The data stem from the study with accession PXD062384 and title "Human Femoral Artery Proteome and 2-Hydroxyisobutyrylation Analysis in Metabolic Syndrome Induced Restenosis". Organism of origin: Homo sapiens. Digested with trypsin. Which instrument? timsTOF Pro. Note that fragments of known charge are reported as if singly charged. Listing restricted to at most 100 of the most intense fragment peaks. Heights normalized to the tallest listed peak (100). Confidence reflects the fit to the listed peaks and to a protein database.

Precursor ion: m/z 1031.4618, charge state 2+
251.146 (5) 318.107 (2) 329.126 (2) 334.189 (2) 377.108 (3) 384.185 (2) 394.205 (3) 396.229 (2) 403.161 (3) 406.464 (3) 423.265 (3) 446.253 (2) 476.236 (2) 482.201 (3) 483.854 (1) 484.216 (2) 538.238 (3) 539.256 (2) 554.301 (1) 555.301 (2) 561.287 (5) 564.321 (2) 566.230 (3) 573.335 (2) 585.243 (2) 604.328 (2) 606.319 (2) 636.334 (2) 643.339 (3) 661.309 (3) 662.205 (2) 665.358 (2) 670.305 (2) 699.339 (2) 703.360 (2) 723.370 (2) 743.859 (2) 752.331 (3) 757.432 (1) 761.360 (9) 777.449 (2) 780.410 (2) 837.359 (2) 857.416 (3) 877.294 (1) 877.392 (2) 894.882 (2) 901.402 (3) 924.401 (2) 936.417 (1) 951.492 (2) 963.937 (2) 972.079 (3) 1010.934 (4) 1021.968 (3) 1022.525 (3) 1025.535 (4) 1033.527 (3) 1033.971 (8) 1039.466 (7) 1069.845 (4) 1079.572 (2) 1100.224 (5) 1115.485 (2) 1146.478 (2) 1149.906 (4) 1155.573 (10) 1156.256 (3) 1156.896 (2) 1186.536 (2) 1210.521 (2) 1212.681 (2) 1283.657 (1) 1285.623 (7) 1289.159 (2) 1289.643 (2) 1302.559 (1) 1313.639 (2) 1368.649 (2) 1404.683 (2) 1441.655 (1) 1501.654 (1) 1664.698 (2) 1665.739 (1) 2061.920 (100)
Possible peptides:
  HLFYAEDFSTMDEISEK, probability 0.90
Modified residues: none
Molecular formula: C92H132N20O32S
Monoisotopic mass: 2060.9037 Da
Share of listed intensity explained: 41%
Bond coverage: 6 of 16
Source protein: Matrilin-2 (MATN2, O00339)
Location: 813-829
Organism: Homo sapiens
Measured neutral mass: 2060.909 Da
Residues the ladder does not order: H1-L2, A5-E6, S9-K17
Peak identities:
m/z 1039.47: y9
m/z 1186.54: y10
m/z 1501.65: y13
m/z 1664.70: y14
m/z 251.15: b2
m/z 561.29: b4
m/z 761.36: b6
m/z 2061.92: p